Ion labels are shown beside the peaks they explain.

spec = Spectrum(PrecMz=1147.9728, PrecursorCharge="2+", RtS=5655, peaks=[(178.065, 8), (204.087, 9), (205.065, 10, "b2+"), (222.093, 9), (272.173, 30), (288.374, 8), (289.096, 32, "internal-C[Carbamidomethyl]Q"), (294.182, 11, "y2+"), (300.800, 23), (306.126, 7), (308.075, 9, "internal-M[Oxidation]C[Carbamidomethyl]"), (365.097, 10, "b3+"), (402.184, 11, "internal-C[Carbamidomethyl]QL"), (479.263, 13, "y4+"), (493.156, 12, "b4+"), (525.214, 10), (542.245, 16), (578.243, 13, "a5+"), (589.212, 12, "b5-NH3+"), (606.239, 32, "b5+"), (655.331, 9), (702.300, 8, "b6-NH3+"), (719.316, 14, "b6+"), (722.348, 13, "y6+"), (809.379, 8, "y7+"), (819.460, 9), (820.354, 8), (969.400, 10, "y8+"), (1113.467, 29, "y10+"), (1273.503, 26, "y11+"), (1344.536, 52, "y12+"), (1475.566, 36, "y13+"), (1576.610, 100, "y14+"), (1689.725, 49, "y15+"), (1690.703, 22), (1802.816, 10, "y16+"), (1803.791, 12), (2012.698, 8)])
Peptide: GM[Oxidation]C[Carbamidomethyl]QLITMAC[Carbamidomethyl]GSC[Carbamidomethyl]SNENAFK, very strong, 99%
Modifications: oxidation on M2, carbamidomethylation on C3, carbamidomethylation on C10 and carbamidomethylation on C13
Theoretical neutral mass: 2293.9258 Da
Mass error: +2.3 ppm
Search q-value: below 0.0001
Protein: 4-aminobutyrate aminotransferase, mitochondrial (Abat, P50554)
Measured neutral mass: 2293.931 Da

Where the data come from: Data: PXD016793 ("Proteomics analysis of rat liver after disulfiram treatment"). Organism: Rattus norvegicus. Sample details: strain: Sprague-Dawley; material: liver; treatment: disulfiram; dose: 100 mg/kg body weight; medium: standard diet; time: 12 weeks. Digestion protease: trypsin. Acquired on Q Exactive with HCD.